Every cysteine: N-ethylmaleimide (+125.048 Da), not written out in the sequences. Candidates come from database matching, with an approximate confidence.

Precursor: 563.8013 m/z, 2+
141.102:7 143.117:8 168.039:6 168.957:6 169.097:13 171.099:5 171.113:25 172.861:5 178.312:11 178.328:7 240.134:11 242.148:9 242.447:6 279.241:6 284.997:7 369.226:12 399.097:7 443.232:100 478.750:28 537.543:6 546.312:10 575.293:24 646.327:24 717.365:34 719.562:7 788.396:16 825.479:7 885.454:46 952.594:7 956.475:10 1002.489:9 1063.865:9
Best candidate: VAAPAAAGTNAGR
Assignment confidence: 0.99
Molecular formula: C46H79N17O16; Monoisotopic mass: 1125.5891 Da; Error: -0.9 ppm; Share of listed intensity explained: 71%; Cleavages seen: 6 of 12; Measured neutral mass: 1125.588 Da; Residues whose order the peaks leave open: V1-A2, G8-R13
Fragment matches: 443.23 y10^2; 885.45 y10; 717.37 y8; 478.75 y11^2; 171.11 b2; 646.33 y7; 575.29 y6; 788.40 y9; 169.10 int(AP); 240.13 int(AAP); 242.15 b3; 143.12 a2; 141.10 int(AP-CO)

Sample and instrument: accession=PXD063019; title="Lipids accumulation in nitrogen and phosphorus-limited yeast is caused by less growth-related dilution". Species in the dataset: Yarrowia lipolytica and Rhodotorula toruloides. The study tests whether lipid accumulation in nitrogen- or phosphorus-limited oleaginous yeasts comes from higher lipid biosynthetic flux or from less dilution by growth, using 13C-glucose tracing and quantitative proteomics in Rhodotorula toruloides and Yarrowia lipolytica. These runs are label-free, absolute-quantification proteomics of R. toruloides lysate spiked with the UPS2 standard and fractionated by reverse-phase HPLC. Experimental condition: strain: IFO0880; material: cells; method: label-free data-dependent acquisition, Orbitrap Fusion Lumos. The protein sample was treated with trypsin for digestion. For these spectra the fragmentation method was HCD.